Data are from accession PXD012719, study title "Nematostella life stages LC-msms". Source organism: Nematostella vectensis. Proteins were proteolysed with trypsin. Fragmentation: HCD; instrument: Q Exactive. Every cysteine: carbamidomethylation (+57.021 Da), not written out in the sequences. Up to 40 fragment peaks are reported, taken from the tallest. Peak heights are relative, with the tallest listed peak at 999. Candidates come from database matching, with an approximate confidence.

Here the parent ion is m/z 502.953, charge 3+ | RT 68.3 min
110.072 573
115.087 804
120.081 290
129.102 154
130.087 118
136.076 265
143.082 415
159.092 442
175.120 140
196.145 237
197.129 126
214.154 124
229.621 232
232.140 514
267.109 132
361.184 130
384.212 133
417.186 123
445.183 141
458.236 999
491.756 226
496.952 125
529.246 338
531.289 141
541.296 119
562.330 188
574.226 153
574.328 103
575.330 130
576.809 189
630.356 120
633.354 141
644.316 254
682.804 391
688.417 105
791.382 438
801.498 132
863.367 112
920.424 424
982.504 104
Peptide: QIIAVSGAHVELNR (very strong, 99%)
Modified residues: none
Formula: C65H111N21O20
Matched intensity: 21%
Bonds covered: 8 of 13
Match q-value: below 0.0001
From protein: K Homology domain-containing protein (NEMVEDRAFT_v1g244532, A7SDL7)
Residues: 461-474
Organism: Nematostella vectensis
Order taken from the database: Q1-I2, S6-A8, E11-N13
What each peak is:
  110.072 immonium H
  175.120 y1
  214.154 a2
  384.212 y6^2+
  491.756 y9^2+
  496.952 prec-18^3+
  531.289 y4
  541.296 y10^2+
  576.809 y11^2+
  630.356 y5
  633.354 y12^2+
  982.504 y9